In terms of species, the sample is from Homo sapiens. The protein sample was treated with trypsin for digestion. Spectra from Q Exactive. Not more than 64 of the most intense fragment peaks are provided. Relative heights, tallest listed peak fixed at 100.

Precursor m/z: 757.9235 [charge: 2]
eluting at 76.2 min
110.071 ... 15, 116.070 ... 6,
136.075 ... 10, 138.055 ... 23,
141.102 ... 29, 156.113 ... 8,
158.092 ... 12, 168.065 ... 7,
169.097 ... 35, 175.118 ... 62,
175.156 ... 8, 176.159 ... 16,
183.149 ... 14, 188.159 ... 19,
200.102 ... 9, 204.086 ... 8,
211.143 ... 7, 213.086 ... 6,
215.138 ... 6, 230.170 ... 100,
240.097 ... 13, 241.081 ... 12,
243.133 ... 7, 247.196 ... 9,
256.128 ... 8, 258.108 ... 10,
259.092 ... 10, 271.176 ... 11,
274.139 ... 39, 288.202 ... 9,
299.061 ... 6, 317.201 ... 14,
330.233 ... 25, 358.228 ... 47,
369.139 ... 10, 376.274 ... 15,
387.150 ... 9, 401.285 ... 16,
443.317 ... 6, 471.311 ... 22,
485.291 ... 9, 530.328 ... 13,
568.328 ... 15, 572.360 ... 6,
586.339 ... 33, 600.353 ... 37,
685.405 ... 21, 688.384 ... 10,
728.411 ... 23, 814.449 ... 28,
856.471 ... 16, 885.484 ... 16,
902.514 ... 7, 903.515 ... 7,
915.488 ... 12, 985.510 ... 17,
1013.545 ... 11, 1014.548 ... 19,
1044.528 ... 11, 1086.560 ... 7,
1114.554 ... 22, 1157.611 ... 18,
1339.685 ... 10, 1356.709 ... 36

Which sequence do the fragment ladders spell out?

The uncharged mass of the precursor at m/z 757.9235 (2+) is 1513.832 Da.

Series: y; read from: C-terminus; start: water plus a proton (19.018):
y1 175.118: +156.100 = R
y2 288.202: +113.084 = L/I
y3 401.285: +113.083 = L/I
y4 530.328: +129.043 = E
y ion 915.488: +385.160 = a stretch that the mass alone does not identify
y ion 1044.528: +129.040 = E
y ion 1157.611: +113.083 = L/I
Subtract the last y ion from the whole peptide (MH+): 357.23 = Q with the terminal +229.16

b ladder from the N-terminus, baseline proton = 1.007:
b1 358.228: +357.221 = Q with the terminal +229.16
b2 471.311: +113.083 = L/I
b3 600.353: +129.042 = E
b4 728.411: +128.058 = Q
b5 856.471: +128.060 = Q
b6 985.510: +129.039 = E
b7 1114.554: +129.044 = E
From the final b ion to the whole peptide (MH+ minus water): 382.28 = a stretch that the mass alone does not identify

Match = (+229.16)-QLEQQEEILR, mass (calc.) = 1513.830 Da. Caveat: nothing in these steps tells L from I.

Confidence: 99%
Explained peaks: 158.092 = y1-17; 175.118 = y1; 230.170 = intact tag; 271.176 = y2-17; 288.202 = y2; 330.233 = a1; 358.228 = b1; 369.139 = internal-QEE-18; 387.150 = internal-QEE; 401.285 = y3; 443.317 = a2; 471.311 = b2; 530.328 = y4; 572.360 = a3; 600.353 = b3; 728.411 = b4; 856.471 = b5; 915.488 = y7; 985.510 = b6; 1044.528 = y8; 1086.560 = a7; 1114.554 = b7; 1157.611 = y9